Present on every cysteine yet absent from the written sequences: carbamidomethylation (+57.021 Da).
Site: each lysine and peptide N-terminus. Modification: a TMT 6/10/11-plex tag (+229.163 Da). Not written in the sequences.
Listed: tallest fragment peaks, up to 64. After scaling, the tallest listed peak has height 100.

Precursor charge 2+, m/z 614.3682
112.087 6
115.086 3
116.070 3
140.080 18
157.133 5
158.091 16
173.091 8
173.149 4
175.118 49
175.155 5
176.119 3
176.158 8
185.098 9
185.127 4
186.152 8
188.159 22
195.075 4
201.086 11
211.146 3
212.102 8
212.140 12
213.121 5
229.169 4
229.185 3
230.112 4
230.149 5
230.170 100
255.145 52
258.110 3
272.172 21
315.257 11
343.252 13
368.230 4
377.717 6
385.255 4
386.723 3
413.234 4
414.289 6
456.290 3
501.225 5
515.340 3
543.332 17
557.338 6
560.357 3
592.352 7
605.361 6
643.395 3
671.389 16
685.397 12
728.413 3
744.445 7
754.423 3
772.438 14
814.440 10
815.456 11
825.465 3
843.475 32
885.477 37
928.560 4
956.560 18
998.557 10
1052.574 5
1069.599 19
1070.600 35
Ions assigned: y1 at 175.118, y2 at 272.172, y3 at 385.255, y4 at 456.290, y5 at 557.338, y6 at 685.397, y7 at 814.440, y8 at 885.477, b1 at 343.252, b2 at 414.289, b3 at 543.332, b4 at 671.389, b5 at 772.438, b6 at 843.475, b7 at 956.560, y1-NH3 at 158.091, y2-NH3 at 255.145, y3-NH3 at 368.230, b5-H2O at 754.423, b6-H2O at 825.465, a1 at 315.257, a3 at 515.340, a4 at 643.395, a5 at 744.445, a7 at 928.560, parent-H2O^2 at 605.361, internal AL-CO at 157.133, internal TA at 173.091, internal AL at 185.127, internal AE at 201.086, internal QT-H2O at 212.102, internal QT at 230.112, imm R-NH3 at 112.087, intact tag at 230.170, y1 13C at 176.119
Candidate: IAEQTALPR
How sure: 99%
Mods: only the fixed ones; Monoisotopic mass: 1226.7186 Da; Error: +2.7 ppm; Matched intensity: 69%; Observed mass: 1226.722 Da; Residues the ladder does not order: none

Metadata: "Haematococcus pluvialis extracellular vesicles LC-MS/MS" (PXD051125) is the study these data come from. The study profiles the proteins of extracellular vesicles isolated from the culture medium of the microalga Haematococcus pluvialis at three growth stages (green vegetative motile, green nonmotile, red nonmotile cyst), grown under high light and sodium acetate stress. Two biological replicates per stage were TMT-labelled, pooled, and fractionated by HPLC before LC-MS/MS. Recorded for this sample: organism: Haematococcus pluvialis; material: extracellular vesicles from culture medium; treatment: high light (350 µmol/m2/s) and sodium acetate (45 mM) stress; extract: exosome protein extraction kit, tryptic peptides; method: TMT labelling, HPLC fractionation, LC-MS/MS. Digestion: trypsin.